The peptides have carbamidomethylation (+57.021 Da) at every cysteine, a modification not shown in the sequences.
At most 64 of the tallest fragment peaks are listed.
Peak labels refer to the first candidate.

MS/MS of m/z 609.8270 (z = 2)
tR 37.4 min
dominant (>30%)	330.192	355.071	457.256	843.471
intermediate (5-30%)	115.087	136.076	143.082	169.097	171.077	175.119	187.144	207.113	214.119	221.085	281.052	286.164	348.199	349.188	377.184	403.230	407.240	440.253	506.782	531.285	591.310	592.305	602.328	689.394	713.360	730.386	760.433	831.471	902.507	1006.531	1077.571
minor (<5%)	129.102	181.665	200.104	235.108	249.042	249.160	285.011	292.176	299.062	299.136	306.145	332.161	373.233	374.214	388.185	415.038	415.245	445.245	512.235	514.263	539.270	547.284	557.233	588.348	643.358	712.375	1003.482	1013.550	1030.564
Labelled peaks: b2-H2O 171.077, y1 175.119, b3-H2O 299.136, y3 374.214, b4 388.185, y10-H2O++ 506.782, y5 588.348, y6 689.394, y7 760.433, y8 831.471, y9 902.507, y10-NH3 1013.550, y10 1030.564
Rank 1: STQAAATTLAQR (confidence 99%)
Modified residues: none
Molecular formula: C49H87N17O19
Mass error: +2.5 ppm
Matched intensity: 15%
Source protein: UPF0749 protein Rv1823 (Rv1823, P9WFG1)
Protein positions: 110-121
Species: Mycobacterium tuberculosis
Observed mass: 1217.639 Da
Stretches of unproven order: S1-T2, T8-L9, A10-Q11
Probably co-isolated: AAAYLQAQGQAK/2 at m/z 610.33, with b2 143.082, b3 214.119, b4 377.184, y4 403.230, y6 602.328, y7 730.386, y8 843.471, y9 1006.531, y10 1077.571

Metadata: This one is from Mycobacterium tuberculosis H37Rv. Digestion of the proteins employed trypsin. The mass spectrometer used for acquisition was Orbitrap Eclipse.